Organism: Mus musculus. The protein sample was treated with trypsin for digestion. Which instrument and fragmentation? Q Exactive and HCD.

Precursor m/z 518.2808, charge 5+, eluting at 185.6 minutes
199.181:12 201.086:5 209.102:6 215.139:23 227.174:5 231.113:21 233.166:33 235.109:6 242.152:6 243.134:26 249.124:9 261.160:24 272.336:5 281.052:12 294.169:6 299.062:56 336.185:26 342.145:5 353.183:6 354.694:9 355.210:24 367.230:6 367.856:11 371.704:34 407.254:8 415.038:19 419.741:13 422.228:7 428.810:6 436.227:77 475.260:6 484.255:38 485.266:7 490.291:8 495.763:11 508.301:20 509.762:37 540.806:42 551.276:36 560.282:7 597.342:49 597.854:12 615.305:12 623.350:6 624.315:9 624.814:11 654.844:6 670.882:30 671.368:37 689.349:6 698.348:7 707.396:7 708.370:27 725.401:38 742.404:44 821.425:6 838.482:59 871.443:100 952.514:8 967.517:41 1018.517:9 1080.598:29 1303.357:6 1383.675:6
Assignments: 199.181 [int. LL-CO] | 201.086 [int. AE] | 209.102 [int. HA] | 215.139 [int. LT] | 227.174 [int. LL] | 231.113 [int. FT-H2O] | 233.166 [int. FL-CO] | 235.109 [int. YA] | 242.152 [int. IQ] | 243.134 [int. LE] | 249.124 [int. FT] | 261.160 [int. FL] | 294.169 [b2+] | 336.185 [b5++] | 354.694 [y6-NH3++] | 355.210 [y3+] | 371.704 [b6++] | 407.254 [b3+] | 419.741 [y7++] | 436.227 [b7++] | 475.260 [y8-H2O++] | 484.255 [y4+] | 490.291 [b4-H2O+] | 508.301 [b4+] | 509.762 [b8++] | 540.806 [y9++] | 551.276 [b9-H2O++] | 560.282 [b9++] | 597.342 [y5+] | 615.305 [b10-H2O++] | 624.315 [b10++] | 624.814 [b10++ iso1] | 670.882 [y11++] | 671.368 [b5+] | 707.396 [y6-H2O+] | 708.370 [y6-NH3+] | 725.401 [y6+] | 742.404 [b6+] | 838.482 [y7+] | 871.443 [b7+] | 967.517 [y8+] | 1018.517 [b8+] | 1080.598 [y9+]
Assignment: RHLTYAEFTQFLLEIQLEHAK, firm
Modifications: none
Precursor error: +3.1 ppm
Protein match: Electrogenic aspartate/glutamate antiporter SLC25A13, mitochondrial (Slc25a13, Q9QXX4)
Protein's organism: Mus musculus
Measured neutral mass: 2586.368 Da
Order taken from the database: R1-H2, F11-L12, H19-K21